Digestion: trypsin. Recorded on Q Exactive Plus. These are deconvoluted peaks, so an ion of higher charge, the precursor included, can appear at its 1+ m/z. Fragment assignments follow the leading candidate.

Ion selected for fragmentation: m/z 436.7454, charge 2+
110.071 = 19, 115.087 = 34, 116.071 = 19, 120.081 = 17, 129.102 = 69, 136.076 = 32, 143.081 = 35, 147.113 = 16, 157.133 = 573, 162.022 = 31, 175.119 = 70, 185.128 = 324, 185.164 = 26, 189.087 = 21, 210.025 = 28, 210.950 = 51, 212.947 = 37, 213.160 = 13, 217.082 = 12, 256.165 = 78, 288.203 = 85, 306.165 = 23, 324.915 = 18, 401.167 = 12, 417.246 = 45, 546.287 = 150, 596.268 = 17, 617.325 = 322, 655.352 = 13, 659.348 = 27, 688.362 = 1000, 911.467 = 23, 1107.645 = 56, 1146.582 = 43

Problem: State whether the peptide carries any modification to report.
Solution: The answer is no.

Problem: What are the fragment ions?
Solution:
115.087  int(AA-28)
143.081  int(AA)
157.133  a2
175.119  y1
185.128  b2
256.165  b3
288.203  y2
401.167  int(AAEE)
417.246  y3
546.287  y4
617.325  y5
688.362  y6

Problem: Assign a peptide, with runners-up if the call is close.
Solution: {"ALAAEEIR": "confident, 99%"}

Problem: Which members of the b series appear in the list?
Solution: b2 and b3.